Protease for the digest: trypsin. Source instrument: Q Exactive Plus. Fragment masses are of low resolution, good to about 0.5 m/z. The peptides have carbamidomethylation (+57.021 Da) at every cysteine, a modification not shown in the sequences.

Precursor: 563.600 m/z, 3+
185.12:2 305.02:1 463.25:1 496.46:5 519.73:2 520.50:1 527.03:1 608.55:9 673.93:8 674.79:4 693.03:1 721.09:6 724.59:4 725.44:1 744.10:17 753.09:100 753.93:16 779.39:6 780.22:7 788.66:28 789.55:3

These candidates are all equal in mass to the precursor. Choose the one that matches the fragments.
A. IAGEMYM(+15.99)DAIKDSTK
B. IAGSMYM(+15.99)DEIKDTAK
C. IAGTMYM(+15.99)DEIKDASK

IAGTMYM(+15.99)DEIKDASK, option C. Ion types: b and y; matched: 5 for A, 4 for B and 9 for C.

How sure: highly likely
Close rivals: IAGTM(+15.99)YMDEIKDASK [less likely]
Fragment matches for the leading candidate: y13²⁺ = 753.09, y14²⁺ = 788.66, y13-H2O²⁺ = 744.10, y10²⁺ = 608.55, y11²⁺ = 673.93, y14-H2O²⁺ = 779.39, y12²⁺ = 724.59, b2 = 185.12